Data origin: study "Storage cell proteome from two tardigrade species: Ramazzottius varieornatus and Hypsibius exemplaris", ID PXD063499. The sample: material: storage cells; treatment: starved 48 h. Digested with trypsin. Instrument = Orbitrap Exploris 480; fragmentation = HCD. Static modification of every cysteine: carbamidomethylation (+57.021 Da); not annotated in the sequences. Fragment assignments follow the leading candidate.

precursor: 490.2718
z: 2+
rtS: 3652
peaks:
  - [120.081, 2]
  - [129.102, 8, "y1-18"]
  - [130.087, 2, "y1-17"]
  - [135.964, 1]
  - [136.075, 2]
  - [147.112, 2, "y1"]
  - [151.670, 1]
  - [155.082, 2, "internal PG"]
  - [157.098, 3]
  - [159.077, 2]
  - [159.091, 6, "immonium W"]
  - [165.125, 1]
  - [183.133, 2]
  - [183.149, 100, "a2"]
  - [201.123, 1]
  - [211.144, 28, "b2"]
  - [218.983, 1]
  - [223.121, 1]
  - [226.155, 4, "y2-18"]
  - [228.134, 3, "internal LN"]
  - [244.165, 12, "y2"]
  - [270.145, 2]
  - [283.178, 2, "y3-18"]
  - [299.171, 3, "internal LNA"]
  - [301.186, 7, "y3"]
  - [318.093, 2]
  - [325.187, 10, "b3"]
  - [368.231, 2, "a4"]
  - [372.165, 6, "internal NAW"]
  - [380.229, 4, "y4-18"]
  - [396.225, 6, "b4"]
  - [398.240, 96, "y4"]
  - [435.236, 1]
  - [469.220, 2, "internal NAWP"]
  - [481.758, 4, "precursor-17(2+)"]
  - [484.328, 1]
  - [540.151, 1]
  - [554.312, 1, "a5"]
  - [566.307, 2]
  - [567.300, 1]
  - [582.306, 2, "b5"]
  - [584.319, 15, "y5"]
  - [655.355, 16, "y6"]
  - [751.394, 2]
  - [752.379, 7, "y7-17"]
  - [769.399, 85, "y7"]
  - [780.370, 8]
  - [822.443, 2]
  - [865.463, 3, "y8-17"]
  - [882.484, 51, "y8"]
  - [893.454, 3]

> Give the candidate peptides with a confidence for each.
- PLNAWPGPK (confidence 99%)